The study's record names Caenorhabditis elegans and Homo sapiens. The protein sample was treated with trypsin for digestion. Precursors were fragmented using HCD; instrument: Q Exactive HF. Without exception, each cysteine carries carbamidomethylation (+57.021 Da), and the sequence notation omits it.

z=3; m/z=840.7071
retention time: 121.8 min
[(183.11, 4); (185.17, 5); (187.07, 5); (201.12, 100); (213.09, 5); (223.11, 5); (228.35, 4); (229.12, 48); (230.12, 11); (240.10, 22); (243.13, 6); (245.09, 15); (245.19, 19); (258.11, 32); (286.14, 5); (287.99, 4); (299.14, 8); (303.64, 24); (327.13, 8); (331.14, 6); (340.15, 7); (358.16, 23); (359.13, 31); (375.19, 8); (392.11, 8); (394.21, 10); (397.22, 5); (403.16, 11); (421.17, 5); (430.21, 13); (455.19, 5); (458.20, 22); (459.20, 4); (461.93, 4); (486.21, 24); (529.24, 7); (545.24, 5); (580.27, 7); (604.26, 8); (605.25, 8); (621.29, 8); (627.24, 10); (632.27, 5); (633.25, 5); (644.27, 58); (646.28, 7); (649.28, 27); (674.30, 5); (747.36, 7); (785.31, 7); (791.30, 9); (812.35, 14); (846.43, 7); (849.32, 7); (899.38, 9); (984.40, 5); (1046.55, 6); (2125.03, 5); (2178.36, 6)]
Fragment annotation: 245.19 y2, 229.12 b2, 358.16 b3, 486.21 b4, 649.28 b5, 812.35 b6, 899.38 b7, 340.15 b3-H2O, 201.12 a2, 621.29 a5, 286.14 int. VAD, 359.13 int. PM(+15.99)N, 392.11 int. DEM(+15.99), 403.16 int. EQY-H2O, 421.17 int. EQY, 455.19 int. QYY, 458.20 int. PM(+15.99)NV, 529.24 int. PM(+15.99)NVA, 644.27 int. PM(+15.99)NVAD
Proposed peptides:
1. DIEQYYSTQIDEM(+15.99)PM(+15.99)NVADLI 90%
PTMs: oxidation on M13 and oxidation on M15 | Calculated monoisotopic mass: 2519.1084 Da | Bond coverage: 7 of 20 | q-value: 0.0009 | Protein match: Eukaryotic initiation factor 4A-III (EIF4A3, P38919) | Residues: 391-411 | Organism: Homo sapiens | Precursor neutral mass: 2519.099 Da | Order not shown by the fragments: D1-I2, T8-D19